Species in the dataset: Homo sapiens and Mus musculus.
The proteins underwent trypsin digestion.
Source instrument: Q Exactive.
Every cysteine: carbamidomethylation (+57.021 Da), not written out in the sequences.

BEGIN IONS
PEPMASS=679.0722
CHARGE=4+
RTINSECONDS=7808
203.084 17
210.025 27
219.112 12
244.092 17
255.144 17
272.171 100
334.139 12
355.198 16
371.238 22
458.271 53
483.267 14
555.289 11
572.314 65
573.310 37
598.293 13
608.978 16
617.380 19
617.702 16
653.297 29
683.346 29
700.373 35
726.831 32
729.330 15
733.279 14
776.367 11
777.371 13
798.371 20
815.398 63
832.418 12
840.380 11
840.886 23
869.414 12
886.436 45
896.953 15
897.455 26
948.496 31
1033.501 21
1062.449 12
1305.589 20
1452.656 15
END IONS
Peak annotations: 272.171: y2 +PR | 371.238: y3 +V | 458.271: y4 +S | 572.314: y5 +N | 700.373: y6 +Q | 815.398: y7 +D | 886.436: y8 +A | 1033.501: y9 +F | 203.084: b2 +MA | 733.279: b7 | 1305.589: b12 | 653.297: b12(2+) | 1452.656: b13 +F | 726.831: b13(2+) | 776.367: b14(2+) +V | 840.886: b15(2+) +E | 255.144: y2-NH3 | 555.289: y5-NH3 | 683.346: y6-NH3 | 798.371: y7-NH3 | 869.414: y8-NH3 | 219.112: internal-FA | 244.092: internal-DQ | 334.139: internal-FAD | 483.267: internal-QPTR | 573.310: internal-PTRFA
Assignment: MAGDETQPTRFAFVEFADQNSVPR (99%)
Precursor error: -0.2 ppm
Cleavages seen: 13 of 23
Neutral mass: 2712.260 Da